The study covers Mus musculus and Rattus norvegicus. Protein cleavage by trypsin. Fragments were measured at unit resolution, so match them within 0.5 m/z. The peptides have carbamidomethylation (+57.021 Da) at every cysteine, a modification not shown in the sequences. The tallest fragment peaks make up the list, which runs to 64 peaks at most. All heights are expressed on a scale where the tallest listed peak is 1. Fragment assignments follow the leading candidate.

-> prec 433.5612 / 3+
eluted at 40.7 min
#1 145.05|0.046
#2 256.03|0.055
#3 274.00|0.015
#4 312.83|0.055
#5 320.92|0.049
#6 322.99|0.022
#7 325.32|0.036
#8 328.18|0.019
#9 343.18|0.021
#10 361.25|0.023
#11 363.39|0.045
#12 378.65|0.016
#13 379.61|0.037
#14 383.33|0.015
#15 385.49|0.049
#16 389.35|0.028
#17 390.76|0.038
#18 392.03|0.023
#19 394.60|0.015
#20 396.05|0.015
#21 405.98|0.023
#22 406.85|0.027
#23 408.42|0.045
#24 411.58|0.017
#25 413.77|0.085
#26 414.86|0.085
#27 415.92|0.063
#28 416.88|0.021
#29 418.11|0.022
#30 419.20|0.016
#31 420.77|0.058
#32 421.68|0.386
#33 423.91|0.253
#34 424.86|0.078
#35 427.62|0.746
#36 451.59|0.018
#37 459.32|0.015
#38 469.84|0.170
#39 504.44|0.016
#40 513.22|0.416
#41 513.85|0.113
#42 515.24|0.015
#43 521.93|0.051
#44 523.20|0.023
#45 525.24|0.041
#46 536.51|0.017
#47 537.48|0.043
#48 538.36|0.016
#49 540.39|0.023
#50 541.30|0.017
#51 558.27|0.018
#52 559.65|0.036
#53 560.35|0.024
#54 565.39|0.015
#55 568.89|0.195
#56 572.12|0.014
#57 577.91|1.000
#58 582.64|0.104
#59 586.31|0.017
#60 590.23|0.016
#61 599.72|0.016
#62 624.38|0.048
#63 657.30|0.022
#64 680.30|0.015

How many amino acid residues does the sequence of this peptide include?
Length: 14 residues.

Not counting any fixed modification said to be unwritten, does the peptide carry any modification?
The answer is no.

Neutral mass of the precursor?
1297.662 Da. Working: subtract the proton mass 1.00728 from the m/z, then multiply by 3.

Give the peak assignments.
y5 (525.24); y6 +V (624.38); y8²⁺ +GV (390.76); y10²⁺ +AS (469.84); y11²⁺ +S (513.22); y12²⁺ +E (577.91); b2 +GS (145.05); b4 +ES (361.25); y12-H2O²⁺ (568.89); precursor-H2O³⁺ (427.62)

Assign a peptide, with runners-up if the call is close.
GSESASGVVGHLAK
Estimated confidence: almost certain, 99%

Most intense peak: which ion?
m/z 577.91 represents y12²⁺, namely the last 12 residues (ESASGVVGHLAK), charge 2+.

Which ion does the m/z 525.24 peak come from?
The ion y5 gives the peak at m/z 525.24; it corresponds to the last 5 residues (GHLAK), charge 1+.